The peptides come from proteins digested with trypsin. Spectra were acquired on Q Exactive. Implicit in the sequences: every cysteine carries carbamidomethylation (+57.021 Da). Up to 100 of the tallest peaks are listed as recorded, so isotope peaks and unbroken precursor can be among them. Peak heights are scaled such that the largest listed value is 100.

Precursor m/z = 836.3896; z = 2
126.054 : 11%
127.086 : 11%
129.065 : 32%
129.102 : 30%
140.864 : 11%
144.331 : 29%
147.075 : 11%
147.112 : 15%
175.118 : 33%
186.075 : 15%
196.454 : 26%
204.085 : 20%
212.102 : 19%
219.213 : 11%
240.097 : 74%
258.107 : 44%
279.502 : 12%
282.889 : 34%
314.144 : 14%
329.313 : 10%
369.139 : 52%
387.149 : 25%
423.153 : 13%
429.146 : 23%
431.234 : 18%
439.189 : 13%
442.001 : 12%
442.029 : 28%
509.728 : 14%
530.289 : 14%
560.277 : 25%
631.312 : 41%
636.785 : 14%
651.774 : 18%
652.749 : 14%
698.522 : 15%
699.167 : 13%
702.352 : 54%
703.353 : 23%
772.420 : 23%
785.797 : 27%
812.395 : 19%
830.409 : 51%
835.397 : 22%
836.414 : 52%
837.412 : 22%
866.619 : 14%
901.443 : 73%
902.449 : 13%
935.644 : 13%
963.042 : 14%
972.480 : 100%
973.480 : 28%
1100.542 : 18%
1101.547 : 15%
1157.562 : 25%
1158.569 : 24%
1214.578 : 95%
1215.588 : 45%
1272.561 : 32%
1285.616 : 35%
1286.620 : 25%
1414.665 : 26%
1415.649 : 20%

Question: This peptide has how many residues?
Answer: Residues: 16.

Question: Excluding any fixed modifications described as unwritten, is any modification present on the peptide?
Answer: No modification to report.

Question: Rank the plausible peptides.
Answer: EQEAGGQAAQAAEQQR
Assignment confidence: 99%

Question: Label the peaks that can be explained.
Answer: 175.118 y1, 431.234 y3, 560.277 y4, 631.312 y5, 702.352 y6, 830.409 y7, 901.443 y8, 972.480 y9, 1100.542 y10, 1157.562 y11, 1214.578 y12, 1285.616 y13, 1414.665 y14, 258.107 b2, 387.149 b3, 812.395 y7-18, 240.097 b2-18, 369.139 b3-18, 129.065 int(AG), 314.144 int(AGGQ), 703.353 y6 13C, 902.449 y8 13C, 973.480 y9 13C, 1101.547 y10 13C, 1158.569 y11 13C, 1215.588 y12 13C, 1286.620 y13 13C

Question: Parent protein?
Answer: Sperm antigen with calponin homology and coiled-coil domains 1 (SPECC1, A0A671YGS5), residues 518 to 533.

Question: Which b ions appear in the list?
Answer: b2 and b3.

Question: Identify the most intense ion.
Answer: The ion y9 accounts for m/z 972.480: the last 9 residues (AAQAAEQQR), charge 1+.

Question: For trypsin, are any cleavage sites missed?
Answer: No site was missed.